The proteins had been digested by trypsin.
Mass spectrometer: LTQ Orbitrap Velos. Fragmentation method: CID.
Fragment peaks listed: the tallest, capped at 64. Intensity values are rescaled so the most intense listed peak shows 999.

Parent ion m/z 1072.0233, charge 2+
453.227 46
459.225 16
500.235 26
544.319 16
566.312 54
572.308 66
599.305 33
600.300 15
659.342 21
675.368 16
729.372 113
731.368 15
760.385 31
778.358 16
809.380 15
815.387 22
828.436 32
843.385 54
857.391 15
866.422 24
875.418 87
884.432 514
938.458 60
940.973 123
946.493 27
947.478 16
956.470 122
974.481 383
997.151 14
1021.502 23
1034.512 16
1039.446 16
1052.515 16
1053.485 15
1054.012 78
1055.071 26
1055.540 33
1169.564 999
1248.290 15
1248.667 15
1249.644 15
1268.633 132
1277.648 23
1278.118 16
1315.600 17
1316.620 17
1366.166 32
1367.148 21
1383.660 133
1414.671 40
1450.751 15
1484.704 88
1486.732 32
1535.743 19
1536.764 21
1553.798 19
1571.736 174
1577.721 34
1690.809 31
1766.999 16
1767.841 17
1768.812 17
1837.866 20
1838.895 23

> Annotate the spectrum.
453.227	y3
566.312	y4
729.372	y5
828.436	y6
1169.564	y9
1268.633	y10
1383.660	y11
1484.704	y12
1571.736	y13
1767.841	y15
884.432	y15^2
940.973	y16^2
572.308	b5
659.342	b6
760.385	b7
875.418	b8
974.481	b9
1315.600	b12
1414.671	b13
1577.721	b14
1690.809	b15
1837.866	b16
956.470	b9-H2O
500.235	int. PVSTD
599.305	int. PVSTDV

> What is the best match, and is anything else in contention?
FDLPVSTDVPEDVYLFMR 99%

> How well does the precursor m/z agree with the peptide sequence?
Calculated m/z: 1072.0244; error: -1.1 ppm.